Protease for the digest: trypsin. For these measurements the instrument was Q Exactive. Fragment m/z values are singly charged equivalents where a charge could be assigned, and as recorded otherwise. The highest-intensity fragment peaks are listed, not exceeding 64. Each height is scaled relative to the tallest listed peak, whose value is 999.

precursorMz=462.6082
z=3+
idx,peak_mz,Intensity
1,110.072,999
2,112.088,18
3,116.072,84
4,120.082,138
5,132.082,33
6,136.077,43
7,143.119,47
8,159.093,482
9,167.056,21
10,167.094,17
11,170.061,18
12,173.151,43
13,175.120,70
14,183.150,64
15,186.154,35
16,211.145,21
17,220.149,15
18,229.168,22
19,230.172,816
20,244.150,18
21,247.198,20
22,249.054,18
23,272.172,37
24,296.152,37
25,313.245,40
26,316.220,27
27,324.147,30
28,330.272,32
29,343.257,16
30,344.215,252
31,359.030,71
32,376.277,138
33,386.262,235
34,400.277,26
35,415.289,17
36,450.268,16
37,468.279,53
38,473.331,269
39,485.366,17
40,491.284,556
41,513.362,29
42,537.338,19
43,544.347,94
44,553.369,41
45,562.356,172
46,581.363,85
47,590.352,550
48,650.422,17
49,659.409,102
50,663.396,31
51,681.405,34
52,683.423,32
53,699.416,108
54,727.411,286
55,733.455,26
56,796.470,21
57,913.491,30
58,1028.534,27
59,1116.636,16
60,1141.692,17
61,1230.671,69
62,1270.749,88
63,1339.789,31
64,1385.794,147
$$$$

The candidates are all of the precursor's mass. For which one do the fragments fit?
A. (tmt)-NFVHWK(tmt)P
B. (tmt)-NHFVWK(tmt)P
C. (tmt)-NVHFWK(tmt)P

A
Counting the matched b and y ions gives 10 for A, 7 for B and 7 for C.

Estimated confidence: 99%
Matched peaks: 116.072 y1, 473.331 y2, 659.409 y3, 796.470 y4, 344.215 b1, 491.284 b2, 590.352 b3, 727.411 b4, 913.491 b5, 1270.749 b6, 316.220 a1, 562.356 a3, 699.416 a4, 296.152 internal-HW-CO, 324.147 internal-HW, 544.347 internal-WK(tmt), 681.405 internal-HWK(tmt), 110.072 imm(H), 120.082 imm(F), 159.093 imm(W), 230.172 tag ion